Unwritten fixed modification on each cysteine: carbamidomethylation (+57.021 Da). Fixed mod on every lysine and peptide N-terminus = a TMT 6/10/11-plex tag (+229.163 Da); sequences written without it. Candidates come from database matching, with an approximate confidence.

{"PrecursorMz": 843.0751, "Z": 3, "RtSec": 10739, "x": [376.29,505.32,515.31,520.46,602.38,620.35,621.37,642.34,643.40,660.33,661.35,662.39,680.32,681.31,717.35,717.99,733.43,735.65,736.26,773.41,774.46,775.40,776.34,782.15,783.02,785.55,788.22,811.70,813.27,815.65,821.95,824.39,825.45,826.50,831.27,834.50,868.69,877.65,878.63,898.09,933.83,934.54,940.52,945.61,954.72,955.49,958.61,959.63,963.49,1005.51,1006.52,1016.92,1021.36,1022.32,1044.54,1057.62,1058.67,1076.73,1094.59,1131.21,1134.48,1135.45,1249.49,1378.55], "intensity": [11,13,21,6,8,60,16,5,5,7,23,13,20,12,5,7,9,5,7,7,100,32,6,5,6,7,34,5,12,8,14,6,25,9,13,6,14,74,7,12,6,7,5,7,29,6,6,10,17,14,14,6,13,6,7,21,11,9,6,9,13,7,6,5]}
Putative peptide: GTCILPSVNDM[Oxidation]MDDIDEK 95%; alternatively GTCILPSVNDMM[Oxidation]DDIDEK 5%
Positional isomers that this scan does not fully resolve.
Backbone bonds with an ion: 10 of 17
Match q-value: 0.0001
Organism: Rattus norvegicus
Residues whose order the peaks leave open: G1-I4, P6-S7, N9-M11
Fragment annotation, taking the likeliest candidate: 376.29 is y1, 505.32 is y2, 602.38 is y3-H2O, 620.35 is y3, 621.37 is y3 13C, 661.35 is b4, 662.39 is b4 13C, 717.35 is b11²⁺, 733.43 is y4, 774.46 is b5, 775.40 is b5 13C, 783.02 is b12²⁺, 785.55 is y11²⁺, 877.65 is y13²⁺, 898.09 is b14²⁺, 940.52 is b7-H2O, 954.72 is b15²⁺, 958.61 is b7, 963.49 is y6, 1057.62 is b8, 1058.67 is b8 13C, 1076.73 is b17²⁺, 1094.59 is y7

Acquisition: The sample was prepared from Rattus norvegicus. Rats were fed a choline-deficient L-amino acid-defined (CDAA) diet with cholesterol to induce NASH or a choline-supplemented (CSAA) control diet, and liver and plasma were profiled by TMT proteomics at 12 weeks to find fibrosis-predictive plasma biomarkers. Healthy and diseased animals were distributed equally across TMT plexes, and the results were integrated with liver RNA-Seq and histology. Recorded for this sample: strain: Han Wistar (RjHan:WI); time: 12 weeks on diet; diet: CDAA and CSAA animals mixed in one TMT plex. Peptides were generated by digestion with trypsin. Mass spectrometer: Orbitrap Fusion Lumos. Fragmentation method: CID. Fragment m/z values are accurate only to about 0.5.